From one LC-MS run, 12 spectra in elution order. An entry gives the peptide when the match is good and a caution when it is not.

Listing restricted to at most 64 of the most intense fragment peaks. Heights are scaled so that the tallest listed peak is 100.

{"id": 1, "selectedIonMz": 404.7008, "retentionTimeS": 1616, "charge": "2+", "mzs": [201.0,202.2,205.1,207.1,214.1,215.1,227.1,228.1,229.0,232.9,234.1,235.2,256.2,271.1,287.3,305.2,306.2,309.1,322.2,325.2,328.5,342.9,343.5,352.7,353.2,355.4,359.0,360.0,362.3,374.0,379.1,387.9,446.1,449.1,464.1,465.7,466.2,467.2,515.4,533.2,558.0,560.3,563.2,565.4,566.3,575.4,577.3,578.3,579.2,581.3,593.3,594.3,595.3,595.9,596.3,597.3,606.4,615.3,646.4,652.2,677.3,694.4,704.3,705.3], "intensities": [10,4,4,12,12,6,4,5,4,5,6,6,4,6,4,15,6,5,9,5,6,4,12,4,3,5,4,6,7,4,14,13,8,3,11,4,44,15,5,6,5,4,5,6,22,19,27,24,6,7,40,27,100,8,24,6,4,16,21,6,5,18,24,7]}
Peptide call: NVESGFR (80%)
Peak identities:
- 595.3: y5
- 466.2: y4
- 577.3: y5-H2O
- 694.4: y6
- 467.2: y4+i
- 305.2: y2-NH3
- 379.1: y3
- 214.1: b2
- 322.2: y2
- 325.2: b3-H2O
- 677.3: y6-NH3

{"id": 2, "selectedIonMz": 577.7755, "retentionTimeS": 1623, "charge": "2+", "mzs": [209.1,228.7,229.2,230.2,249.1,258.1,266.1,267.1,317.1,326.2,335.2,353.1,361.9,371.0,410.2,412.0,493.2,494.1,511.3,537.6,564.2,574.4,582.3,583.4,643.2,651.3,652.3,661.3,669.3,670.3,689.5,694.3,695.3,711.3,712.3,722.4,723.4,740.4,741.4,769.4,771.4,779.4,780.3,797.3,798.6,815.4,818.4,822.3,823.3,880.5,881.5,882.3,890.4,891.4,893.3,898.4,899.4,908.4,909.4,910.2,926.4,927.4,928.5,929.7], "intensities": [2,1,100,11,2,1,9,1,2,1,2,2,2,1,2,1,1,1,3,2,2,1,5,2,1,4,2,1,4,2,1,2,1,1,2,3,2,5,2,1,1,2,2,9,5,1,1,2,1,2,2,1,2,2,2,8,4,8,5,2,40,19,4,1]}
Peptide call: unassigned

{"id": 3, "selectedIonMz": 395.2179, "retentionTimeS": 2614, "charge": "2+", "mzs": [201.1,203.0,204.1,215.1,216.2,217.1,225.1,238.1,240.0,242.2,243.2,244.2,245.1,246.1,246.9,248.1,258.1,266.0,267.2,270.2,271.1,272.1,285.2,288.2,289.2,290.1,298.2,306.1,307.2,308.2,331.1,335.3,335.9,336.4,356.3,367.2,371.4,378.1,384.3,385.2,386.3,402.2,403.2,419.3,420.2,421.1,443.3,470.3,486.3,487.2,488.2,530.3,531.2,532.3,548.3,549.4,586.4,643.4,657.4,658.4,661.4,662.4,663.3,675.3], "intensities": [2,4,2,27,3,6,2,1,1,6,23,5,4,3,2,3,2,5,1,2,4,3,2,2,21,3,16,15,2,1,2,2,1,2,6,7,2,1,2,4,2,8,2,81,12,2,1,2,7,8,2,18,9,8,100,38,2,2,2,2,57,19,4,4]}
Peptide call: GALELMR (90%)
Modified residues: none | Formula: C33H60N10O10S | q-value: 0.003
Peak identities:
- 548.3: y4
- 419.3: y3
- 661.4: y5
- 549.4: y4+i
- 289.2: y2-NH3
- 662.4: y5+i
- 530.3: y4-H2O
- 306.1: y2
- 420.2: y3+i
- 402.2: y3-NH3
- 242.2: b3
- 403.2: y3-NH3+i

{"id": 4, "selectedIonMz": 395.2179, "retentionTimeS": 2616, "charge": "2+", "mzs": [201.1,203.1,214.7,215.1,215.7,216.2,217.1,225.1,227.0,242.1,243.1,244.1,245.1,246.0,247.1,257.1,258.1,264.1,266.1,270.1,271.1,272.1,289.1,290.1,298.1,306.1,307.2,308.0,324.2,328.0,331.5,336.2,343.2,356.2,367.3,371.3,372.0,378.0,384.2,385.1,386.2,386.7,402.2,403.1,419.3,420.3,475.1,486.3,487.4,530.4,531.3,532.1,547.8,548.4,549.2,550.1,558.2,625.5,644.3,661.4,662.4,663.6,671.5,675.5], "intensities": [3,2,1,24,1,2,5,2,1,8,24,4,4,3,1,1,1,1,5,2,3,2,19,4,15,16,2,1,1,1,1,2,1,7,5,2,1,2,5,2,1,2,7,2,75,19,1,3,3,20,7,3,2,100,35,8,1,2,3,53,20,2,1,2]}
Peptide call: GALELMR (65%)
Peak identities:
- 548.4: y4
- 419.3: y3
- 661.4: y5
- 549.2: y4+i
- 662.4: y5+i
- 530.4: y4-H2O
- 420.3: y3+i
- 289.1: y2-NH3
- 306.1: y2
- 242.1: b3
- 402.2: y3-NH3
- 644.3: y5-NH3
- 403.1: y3-NH3+i

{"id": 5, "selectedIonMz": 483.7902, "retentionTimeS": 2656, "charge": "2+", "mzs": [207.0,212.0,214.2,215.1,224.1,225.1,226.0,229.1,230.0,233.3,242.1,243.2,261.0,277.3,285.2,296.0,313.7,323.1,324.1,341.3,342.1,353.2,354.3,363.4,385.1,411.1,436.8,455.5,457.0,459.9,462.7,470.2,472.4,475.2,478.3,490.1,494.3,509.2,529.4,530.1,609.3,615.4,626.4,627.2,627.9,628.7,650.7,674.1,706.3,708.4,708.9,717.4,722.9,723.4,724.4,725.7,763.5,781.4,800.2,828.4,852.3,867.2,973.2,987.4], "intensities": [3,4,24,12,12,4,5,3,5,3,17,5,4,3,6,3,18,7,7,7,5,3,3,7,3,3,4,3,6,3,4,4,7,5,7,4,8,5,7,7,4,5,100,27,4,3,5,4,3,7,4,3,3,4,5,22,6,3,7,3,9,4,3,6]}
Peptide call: QLVPGSPLR (95%)
Modified residues: none | Formula: C43H75N13O12 | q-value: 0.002
Peak identities:
- 626.4: y6
- 627.2: y6+i
- 214.2: a2
- 725.7: y7
- 313.7: y6^2
- 242.1: b2
- 224.1: b2-H2O
- 529.4: y5
- 341.3: b3
- 708.4: y7-NH3
- 472.4: y4
- 478.3: b5-NH3

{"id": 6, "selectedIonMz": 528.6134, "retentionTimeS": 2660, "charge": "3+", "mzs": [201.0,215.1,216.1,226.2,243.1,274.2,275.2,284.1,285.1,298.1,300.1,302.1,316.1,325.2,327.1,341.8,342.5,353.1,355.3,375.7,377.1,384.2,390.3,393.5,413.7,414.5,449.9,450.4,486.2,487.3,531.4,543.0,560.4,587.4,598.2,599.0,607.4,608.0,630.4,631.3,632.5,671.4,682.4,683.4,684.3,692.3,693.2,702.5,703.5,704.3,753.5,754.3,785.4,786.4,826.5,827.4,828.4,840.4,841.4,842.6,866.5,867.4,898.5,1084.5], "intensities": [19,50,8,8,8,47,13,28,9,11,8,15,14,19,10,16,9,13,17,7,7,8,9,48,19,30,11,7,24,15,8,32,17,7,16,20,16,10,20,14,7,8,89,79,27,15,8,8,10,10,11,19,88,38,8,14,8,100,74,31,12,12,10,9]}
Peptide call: EAGLEGELPQGIKDK (90%)
Modified residues: none | Formula: C68H114N18O25 | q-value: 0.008
Peak identities:
- 785.4: y7
- 393.5: y7^2
- 786.4: y7+i
- 543.0: y10^2
- 201.0: b2
- 560.4: y5
- 607.4: y11^2
- 598.2: b12^2 or y11-H2O^2
- 692.3: y13^2
- 353.1: b4-H2O
- 449.9: y8^2
- 898.5: y8
- 1084.5: y10
- 390.3: y3
- 671.4: y6-NH3
- 384.2: y7-H2O^2

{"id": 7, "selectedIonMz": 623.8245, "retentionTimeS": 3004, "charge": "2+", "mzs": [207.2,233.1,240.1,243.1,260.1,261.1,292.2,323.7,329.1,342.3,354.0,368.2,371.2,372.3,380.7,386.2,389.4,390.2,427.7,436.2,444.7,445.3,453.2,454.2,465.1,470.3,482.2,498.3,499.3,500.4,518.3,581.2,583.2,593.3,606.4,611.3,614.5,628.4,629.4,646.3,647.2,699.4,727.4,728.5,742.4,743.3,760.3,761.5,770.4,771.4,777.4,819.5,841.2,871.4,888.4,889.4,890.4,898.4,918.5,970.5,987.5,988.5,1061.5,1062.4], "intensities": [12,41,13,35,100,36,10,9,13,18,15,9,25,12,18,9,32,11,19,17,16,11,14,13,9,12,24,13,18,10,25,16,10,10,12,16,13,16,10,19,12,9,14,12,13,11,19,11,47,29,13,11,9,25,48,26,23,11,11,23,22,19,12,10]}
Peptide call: no confident match

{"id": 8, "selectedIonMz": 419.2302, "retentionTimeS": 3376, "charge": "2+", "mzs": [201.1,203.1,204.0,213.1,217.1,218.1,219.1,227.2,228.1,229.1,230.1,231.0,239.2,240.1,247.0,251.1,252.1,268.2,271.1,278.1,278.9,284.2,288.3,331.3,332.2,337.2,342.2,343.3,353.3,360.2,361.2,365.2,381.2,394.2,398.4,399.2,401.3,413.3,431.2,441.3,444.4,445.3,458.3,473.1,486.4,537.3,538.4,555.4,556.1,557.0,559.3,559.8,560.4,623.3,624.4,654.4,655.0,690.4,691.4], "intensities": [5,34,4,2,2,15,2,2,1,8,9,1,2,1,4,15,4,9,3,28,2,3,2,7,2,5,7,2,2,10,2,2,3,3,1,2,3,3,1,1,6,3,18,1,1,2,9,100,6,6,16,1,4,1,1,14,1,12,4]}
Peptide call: no reliable match

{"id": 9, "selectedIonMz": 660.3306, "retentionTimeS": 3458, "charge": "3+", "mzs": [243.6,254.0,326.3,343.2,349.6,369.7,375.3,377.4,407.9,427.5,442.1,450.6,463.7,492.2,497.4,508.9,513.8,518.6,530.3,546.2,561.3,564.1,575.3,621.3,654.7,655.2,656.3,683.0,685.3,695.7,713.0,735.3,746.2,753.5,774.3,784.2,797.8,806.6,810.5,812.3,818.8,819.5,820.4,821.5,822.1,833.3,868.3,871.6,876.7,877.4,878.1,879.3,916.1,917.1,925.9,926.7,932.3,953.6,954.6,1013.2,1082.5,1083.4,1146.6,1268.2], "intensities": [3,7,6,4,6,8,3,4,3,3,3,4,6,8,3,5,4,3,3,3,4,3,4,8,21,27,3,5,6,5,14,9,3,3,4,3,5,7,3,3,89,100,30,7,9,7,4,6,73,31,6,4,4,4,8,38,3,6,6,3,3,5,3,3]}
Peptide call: KVDPDRWEFANEGFLR (99%)
Modified residues: none | Formula: C90H131N25O26 | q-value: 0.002
Peak identities:
- 818.8: y13^2
- 876.7: y14^2
- 654.7: precursor-H2O^3
- 713.0: y11^2
- 735.3: y6
- 925.9: y15^2
- 621.3: y5
- 492.2: y4
- 953.6: y8
- 343.2: b3
- 513.8: b8^2
- 1082.5: y9

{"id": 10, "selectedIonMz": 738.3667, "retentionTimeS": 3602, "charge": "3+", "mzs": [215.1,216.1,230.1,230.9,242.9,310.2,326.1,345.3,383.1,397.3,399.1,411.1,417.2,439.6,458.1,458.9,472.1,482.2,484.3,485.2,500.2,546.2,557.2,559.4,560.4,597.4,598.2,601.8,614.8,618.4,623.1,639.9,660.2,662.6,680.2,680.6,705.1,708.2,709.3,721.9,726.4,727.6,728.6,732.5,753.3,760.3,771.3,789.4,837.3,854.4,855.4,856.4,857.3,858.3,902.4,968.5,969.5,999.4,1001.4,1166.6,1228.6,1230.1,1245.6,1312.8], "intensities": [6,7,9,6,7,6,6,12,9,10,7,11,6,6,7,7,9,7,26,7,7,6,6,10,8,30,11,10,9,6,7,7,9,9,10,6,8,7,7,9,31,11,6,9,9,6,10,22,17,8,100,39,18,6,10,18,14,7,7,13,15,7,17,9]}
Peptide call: unknown

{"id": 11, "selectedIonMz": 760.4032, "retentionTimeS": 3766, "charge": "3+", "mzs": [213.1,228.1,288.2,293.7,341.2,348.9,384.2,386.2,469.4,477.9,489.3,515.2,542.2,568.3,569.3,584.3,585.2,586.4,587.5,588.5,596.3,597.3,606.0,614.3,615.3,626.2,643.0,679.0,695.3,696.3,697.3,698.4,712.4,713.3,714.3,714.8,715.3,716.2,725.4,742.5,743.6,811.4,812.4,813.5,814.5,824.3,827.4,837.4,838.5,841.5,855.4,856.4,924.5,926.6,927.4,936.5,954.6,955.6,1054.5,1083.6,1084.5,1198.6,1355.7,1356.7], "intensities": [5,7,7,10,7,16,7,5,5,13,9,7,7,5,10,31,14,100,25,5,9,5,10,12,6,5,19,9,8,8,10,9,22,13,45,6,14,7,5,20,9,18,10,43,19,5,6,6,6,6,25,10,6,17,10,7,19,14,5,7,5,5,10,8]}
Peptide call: unidentified

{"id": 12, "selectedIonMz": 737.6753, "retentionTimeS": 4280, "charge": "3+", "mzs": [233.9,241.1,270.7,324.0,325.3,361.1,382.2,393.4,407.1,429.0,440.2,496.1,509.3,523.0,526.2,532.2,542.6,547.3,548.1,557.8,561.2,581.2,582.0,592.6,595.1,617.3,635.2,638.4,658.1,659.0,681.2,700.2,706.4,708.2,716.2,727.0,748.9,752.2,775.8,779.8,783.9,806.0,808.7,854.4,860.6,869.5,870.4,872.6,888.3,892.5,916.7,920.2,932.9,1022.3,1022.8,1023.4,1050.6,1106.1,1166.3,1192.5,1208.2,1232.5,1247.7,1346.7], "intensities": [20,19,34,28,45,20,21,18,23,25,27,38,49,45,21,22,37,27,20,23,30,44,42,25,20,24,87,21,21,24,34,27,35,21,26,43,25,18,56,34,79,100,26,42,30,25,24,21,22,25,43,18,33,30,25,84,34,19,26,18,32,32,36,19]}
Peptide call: no reliable match

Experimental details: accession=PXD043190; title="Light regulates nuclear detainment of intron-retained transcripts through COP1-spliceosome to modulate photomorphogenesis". The sample was obtained from Arabidopsis thaliana. Conditions of this sample: genotype: DCS6 overexpression (YFP tag); treatment: immunoprecipitation bait DCS6 (YFP tag). Digestion enzyme: trypsin. The instrument was Orbitrap Fusion, and the fragmentation method was HCD. Expect fragment mass errors of up to 0.5 m/z.